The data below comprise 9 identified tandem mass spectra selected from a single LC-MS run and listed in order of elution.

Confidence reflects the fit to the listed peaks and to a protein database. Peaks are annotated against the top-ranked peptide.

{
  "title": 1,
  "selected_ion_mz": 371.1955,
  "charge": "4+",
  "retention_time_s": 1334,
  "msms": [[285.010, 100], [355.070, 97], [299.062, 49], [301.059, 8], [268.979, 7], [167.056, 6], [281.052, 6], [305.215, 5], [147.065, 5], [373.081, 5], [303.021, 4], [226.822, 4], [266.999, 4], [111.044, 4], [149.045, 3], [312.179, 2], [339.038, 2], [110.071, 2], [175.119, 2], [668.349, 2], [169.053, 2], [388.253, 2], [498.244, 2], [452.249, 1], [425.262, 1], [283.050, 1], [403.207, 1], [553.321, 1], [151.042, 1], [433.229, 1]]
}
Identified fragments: imm(H) at 110.07, y1+ at 175.12, whole tag at 305.22, y2+ at 312.18, y6++ at 403.21, y3+ at 425.26, b1+ at 452.25, y4+ at 553.32, y5+ at 668.35
Plausible peptides: {"[+304.2071]-M[+15.9949]PQHDQLHR": "90%"}

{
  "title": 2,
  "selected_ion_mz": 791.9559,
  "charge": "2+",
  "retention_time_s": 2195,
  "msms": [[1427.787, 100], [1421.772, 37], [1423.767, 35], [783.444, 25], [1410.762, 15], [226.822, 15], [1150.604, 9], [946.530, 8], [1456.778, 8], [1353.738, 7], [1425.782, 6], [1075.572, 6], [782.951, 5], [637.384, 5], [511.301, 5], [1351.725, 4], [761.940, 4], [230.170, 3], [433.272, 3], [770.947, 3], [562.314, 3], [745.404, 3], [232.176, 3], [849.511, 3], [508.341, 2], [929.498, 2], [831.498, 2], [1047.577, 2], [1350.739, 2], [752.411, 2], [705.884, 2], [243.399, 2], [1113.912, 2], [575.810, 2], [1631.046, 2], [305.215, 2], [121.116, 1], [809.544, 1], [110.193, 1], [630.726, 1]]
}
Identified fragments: whole tag at 305.22, b1+ at 433.27, y2+ at 508.34, y6++ at 511.30, b2+ at 562.31, y3+ at 637.38, y4+ at 752.41, prec-H2O++ at 782.95, prec-NH3++ at 783.44, b4+ at 831.50, b5-NH3+ at 929.50, b5+ at 946.53, a6+ at 1047.58, b6+ at 1075.57
Plausible peptides: {"[+304.2071]-QELRDEGK[+304.2071]": "99%"}

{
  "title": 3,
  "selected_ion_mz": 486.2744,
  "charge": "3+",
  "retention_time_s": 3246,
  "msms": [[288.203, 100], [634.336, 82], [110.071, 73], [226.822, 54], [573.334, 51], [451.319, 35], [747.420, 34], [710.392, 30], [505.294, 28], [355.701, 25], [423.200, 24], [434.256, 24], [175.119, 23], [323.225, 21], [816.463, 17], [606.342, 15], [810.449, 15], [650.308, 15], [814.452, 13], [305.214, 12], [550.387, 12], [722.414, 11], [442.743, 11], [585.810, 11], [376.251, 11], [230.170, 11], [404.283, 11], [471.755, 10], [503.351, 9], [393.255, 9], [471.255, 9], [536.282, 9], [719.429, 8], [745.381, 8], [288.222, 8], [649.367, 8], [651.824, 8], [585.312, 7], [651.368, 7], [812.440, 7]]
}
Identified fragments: imm(H) at 110.07, y1+ at 175.12, y2+ at 288.20, whole tag at 305.21, y6++ at 355.70, HGID internal at 423.20, b1+ at 434.26, b5++ at 442.74, b6++ at 471.26, b6++ isotope at 471.76, b2+ at 505.29, y5+ at 573.33, b8++ at 585.31, a3+ at 606.34, b3+ at 634.34, y6+ at 710.39, a4+ at 719.43, b4+ at 747.42
Plausible peptides: {"[+304.2071]-EAEIHGIDLR": "99%"}

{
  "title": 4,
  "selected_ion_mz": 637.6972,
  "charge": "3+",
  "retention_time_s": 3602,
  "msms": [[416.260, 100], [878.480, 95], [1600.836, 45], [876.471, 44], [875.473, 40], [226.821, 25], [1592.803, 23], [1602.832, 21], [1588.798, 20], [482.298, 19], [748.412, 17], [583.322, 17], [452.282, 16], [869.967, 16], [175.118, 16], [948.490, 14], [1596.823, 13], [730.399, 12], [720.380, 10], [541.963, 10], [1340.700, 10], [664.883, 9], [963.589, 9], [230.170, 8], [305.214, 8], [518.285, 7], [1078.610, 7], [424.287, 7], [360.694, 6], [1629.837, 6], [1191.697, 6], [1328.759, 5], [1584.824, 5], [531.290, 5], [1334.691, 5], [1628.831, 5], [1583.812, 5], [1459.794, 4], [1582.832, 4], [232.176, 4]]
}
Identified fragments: y1+ at 175.12, whole tag at 305.21, b3++ at 360.69, y4+ at 416.26, a1+ at 424.29, b1+ at 452.28, y6++ at 482.30, y5+ at 531.29, b2+ at 583.32, y9++ at 664.88, b3+ at 720.38, y10++ at 730.40, b7++ at 748.41, b5+ at 948.49, y6+ at 963.59, y7+ at 1078.61, y8+ at 1191.70, y9+ at 1328.76, y10+ at 1459.79
Plausible peptides: {"[+304.2071]-FMHLDK[+304.2071]DGAIR": "99%"}

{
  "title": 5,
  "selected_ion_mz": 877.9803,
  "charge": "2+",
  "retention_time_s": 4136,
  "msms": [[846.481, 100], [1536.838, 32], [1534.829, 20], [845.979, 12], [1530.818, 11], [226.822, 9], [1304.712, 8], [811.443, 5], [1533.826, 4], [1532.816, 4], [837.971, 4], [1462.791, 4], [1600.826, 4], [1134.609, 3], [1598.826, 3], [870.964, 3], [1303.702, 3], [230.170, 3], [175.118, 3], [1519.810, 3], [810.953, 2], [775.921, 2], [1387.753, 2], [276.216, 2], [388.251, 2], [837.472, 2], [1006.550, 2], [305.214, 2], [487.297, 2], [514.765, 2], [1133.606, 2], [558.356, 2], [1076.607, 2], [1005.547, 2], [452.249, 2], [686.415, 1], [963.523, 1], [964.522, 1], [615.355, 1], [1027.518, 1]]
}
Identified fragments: y1+ at 175.12, whole tag at 305.21, b1+ at 452.25, y4+ at 487.30, b3-CH4SO+ at 558.36, y5+ at 615.36, b4-CH4SO+ at 686.42, prec-CH4SO++ at 845.98, b6-CH4SO+ at 963.52, b6-CH4SO+ isotope at 964.52, y8+ at 1005.55, y8+ isotope at 1006.55, b6+ at 1027.52, b7-CH4SO+ at 1076.61, y9+ at 1133.61, y11+ at 1303.70
Plausible peptides: {"[+304.2071]-M[+15.9949]GLQNYLQAQIR": "90%"}

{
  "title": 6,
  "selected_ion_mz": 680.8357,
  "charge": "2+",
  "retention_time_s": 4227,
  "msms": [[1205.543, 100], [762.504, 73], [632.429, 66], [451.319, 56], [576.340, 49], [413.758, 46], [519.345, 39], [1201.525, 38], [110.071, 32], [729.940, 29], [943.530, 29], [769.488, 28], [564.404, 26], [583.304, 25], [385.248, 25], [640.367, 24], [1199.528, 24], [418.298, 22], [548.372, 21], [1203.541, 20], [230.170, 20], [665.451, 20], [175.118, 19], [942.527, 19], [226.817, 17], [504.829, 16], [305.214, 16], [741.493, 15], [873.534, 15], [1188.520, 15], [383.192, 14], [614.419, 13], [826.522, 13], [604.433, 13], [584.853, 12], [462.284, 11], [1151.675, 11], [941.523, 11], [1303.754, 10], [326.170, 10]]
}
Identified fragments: y1+ at 175.12, whole tag at 305.21, b3+ at 640.37
Plausible peptides: {"[+304.2071]-FTSWMGGDR": "90%"}
Another precursor seems to contribute: [+304.2071]-ITLHGPLDQPTLK[+304.2071] [z=3] - y1+ at 451.32, b2+ at 519.35, y2+ at 564.40, b3+ at 632.43, y3+ at 665.45, y4+ at 762.50, b4+ at 769.49, b8+ at 1151.68

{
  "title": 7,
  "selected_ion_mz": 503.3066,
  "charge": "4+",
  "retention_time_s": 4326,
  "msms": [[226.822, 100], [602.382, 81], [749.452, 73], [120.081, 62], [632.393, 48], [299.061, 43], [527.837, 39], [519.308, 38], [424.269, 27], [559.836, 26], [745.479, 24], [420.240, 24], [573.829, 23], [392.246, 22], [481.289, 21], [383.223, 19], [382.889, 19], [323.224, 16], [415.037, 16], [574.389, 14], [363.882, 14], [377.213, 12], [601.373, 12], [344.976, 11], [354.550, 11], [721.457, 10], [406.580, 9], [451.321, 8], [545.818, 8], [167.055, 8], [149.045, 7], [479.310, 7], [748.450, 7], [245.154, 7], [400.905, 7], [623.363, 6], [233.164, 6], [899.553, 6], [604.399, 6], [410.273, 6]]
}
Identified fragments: imm(F) at 120.08, a1+ at 392.25, b1+ at 420.24, y1+ at 451.32, b2+ at 519.31, y7-CH4SO++ at 527.84, y7++ at 559.84, a3+ at 604.40, b3+ at 632.39, b4+ at 745.48
Plausible peptides: {"[+304.2071]-DVILFPAM[+15.9949]RPVK[+304.2071]": "99%"}

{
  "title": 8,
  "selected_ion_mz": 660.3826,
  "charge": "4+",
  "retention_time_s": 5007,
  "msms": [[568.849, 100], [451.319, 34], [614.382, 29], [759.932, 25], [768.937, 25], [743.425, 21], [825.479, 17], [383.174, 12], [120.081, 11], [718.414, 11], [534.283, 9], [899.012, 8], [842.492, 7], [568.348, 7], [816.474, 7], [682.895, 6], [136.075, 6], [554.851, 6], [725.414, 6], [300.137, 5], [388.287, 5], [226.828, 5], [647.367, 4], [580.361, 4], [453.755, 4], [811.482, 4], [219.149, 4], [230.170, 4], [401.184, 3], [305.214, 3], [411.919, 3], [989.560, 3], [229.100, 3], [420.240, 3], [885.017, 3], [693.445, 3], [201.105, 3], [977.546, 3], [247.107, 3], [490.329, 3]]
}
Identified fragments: imm(F) at 120.08, imm(Y) at 136.08, PM-CO internal at 201.11, PM internal at 229.10, PMA internal at 300.14, whole tag at 305.21, PMAT internal at 401.18, b1+ at 420.24, y1+ at 451.32, GK[+304.2071] internal at 490.33, b2+ at 534.28, b5++ at 568.85, y2+ at 614.38, b3+ at 647.37, b7++ at 682.90, b8++ at 718.41, y3-H2O+ at 725.41, y3+ at 743.43, b9-H2O++ at 759.93, b9++ at 768.94, b10-H2O++ at 816.47, b10++ at 825.48, y4+ at 842.49, b11++ at 899.01, y5+ at 989.56
Plausible peptides: {"[+304.2071]-DNIGK[+304.2071]PMATLFVEYK[+304.2071]": "99%"}

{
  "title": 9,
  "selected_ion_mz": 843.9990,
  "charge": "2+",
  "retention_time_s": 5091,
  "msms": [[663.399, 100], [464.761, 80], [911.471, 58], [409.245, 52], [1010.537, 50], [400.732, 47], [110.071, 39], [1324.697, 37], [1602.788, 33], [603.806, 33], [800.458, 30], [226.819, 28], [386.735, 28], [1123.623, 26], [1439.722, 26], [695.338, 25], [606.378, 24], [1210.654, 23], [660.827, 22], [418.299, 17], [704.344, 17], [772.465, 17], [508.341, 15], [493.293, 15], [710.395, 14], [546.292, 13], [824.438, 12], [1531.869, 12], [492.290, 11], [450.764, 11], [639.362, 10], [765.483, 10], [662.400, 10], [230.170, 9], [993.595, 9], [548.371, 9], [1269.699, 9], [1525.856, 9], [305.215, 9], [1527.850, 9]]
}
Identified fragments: whole tag at 305.22, b1+ at 418.30, y2+ at 508.34, b4+ at 765.48, b6+ at 993.60, y9+ at 1269.70
Plausible peptides: {"[+304.2071]-ISFLIDADGK[+304.2071]": "90%"}
Another precursor seems to contribute: [+304.2071]-STLGHQYDNSLVSNAFGFLR [z=3] - y4+ at 492.29, b2+ at 493.29, b3+ at 606.38, y5+ at 639.36, b4+ at 663.40, y6+ at 710.40, b5+ at 800.46, y7+ at 824.44, y8+ at 911.47, y9+ at 1010.54, y10+ at 1123.62, y11+ at 1210.65, y12+ at 1324.70, y13+ at 1439.72, y14+ at 1602.79

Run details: Digest: trypsin. Mass spectrometer used: Orbitrap Fusion Lumos.